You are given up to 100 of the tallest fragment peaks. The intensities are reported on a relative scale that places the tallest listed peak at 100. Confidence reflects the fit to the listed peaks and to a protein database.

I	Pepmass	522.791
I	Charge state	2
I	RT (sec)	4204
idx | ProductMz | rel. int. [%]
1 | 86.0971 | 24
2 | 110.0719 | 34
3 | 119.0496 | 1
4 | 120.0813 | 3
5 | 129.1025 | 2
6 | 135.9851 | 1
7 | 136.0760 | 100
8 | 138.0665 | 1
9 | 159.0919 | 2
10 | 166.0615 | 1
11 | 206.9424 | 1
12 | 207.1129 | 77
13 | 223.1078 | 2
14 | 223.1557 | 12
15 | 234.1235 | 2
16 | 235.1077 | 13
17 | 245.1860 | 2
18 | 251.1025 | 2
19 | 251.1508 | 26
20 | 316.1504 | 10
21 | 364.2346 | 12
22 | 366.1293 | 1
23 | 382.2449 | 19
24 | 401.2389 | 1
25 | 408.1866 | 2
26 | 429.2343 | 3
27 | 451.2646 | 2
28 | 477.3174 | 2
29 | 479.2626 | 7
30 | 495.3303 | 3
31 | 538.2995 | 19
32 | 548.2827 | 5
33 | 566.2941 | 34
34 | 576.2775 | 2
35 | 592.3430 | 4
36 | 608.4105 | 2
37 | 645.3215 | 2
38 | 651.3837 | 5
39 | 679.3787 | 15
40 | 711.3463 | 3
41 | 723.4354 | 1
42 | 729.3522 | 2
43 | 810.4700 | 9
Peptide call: AYSDLLHIL (confidence 99%)
Mods: none | Molecular formula: C49H77N11O14 | Calculated monoisotopic mass: 1043.5651 Da | Explained intensity: 77% | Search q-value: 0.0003
Peak labels: 136.0760 [imm. Y] | 207.1129 [a2] | 110.0719 [imm. H] | 251.1508 [internal LH] | 86.0971 [imm. L/I] | 382.2449 [y3] | 235.1077 [b2] | 223.1557 [internal LH-CO] | 364.2346 [y3-H2O] | 316.1504 [internal SDL] | 810.4700 [y7] | 479.2626 [internal DLLH] | 495.3303 [y4] | 429.2343 [internal SDLL] | 223.1078 [internal YS-CO] | 608.4105 [y5] | 645.3215 [b6-H2O] | 477.3174 [y4-H2O] | 245.1860 [y2] | 251.1025 [internal YS] | 366.1293 [internal YSD] | 723.4354 [y6]

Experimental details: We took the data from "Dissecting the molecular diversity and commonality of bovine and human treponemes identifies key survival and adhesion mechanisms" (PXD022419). The protein sample was treated with trypsin for digestion. These spectra were measured on Q Exactive.